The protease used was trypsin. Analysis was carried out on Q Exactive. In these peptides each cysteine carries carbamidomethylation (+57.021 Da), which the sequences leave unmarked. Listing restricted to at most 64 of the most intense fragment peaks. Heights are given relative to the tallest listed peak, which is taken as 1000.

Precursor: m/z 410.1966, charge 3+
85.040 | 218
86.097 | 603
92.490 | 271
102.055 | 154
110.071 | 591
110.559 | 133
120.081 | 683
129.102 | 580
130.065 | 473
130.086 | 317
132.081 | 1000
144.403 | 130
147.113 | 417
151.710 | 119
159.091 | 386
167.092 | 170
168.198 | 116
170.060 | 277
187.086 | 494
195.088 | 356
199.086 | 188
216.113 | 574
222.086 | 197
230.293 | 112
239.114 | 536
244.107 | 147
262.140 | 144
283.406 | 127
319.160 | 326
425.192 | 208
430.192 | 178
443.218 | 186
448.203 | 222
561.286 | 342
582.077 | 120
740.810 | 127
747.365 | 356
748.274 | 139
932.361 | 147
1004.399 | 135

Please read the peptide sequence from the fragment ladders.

A precursor at m/z 410.1966 with charge 3+ means a neutral mass of 1227.568 Da.

y fragments, read from the C-terminus, starting with one water and one proton (19.018):
y1 147.113: +128.095 = K
y2 262.140: +115.027 = D
y3 319.160: +57.020 = G
y4 448.203: +129.043 = E
y5 561.286: +113.083 = L/I
y6 747.365: +186.079 = W
The gap from the last y ion to the whole peptide (MH+) is 481.21, which corresponds to a stretch of undetermined residues

What the steps support is (481.21 Da)WLEGDK; they leave the rest open. Leu and Ile weigh the same, so both are written L.

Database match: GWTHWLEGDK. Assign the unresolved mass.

481.21: GWTH, 481.207 by calculation
Calculated mass 1227.567 Da; observed 1227.568 Da.

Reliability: 99%
Annotated peaks: 86.097 (Imm-L/I) | 102.055 (Imm-E) | 110.071 (Imm-H) | 129.102 (y1-H2O) | 130.086 (y1-NH3) | 147.113 (y1) | 159.091 (Imm-W) | 216.113 (a2) | 244.107 (b2) | 262.140 (y2) | 319.160 (y3) | 425.192 (int WTH) | 430.192 (y4-H2O) | 448.203 (y4) | 561.286 (y5) | 747.365 (y6)